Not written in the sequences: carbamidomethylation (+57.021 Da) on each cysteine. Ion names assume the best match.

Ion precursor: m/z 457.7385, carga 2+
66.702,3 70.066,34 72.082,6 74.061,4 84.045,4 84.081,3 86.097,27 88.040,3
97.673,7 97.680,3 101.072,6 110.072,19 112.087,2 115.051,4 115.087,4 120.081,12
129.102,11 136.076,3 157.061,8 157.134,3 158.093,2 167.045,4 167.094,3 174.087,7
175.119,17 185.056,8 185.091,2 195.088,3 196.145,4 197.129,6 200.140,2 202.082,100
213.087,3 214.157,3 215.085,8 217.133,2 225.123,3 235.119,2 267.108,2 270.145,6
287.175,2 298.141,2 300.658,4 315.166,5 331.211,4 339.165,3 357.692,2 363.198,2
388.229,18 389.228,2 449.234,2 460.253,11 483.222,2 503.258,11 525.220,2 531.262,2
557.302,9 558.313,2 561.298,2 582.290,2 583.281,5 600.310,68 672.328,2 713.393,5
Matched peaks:
mz,ion
70.066,imm(P)
72.082,imm(V)
86.097,imm(L/I)
88.040,imm(D)
112.087,imm(R-NH3)
158.093,y1-NH3
174.087,a2
175.119,y1
185.056,b2-NH3
185.091,int PD-CO
202.082,b2
213.087,int PD
287.175,a3
298.141,b3-NH3
300.658,y5++
315.166,b3
388.229,y3
503.258,y4
583.281,y5-NH3
600.310,y5
713.393,y6
Possible identities:
1) SNLPDVNR: 0.99
PTMs: none
Molecular formula: C37H63N13O14
Calculated mass: 913.4617 Da
Share of listed intensity explained: 64%
Bonds covered: 5 of 7
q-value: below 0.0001
Species: Leishmania tarentolae
Precursor neutral mass: 913.462 Da
Order taken from the database: S1-N2, V6-N7

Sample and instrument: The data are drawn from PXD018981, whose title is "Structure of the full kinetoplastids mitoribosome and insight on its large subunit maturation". The study's record names Leishmania tarentolae and Trypanosoma cruzi cruzi. The protein sample was treated with trypsin for digestion. Acquired on Q Exactive with HCD.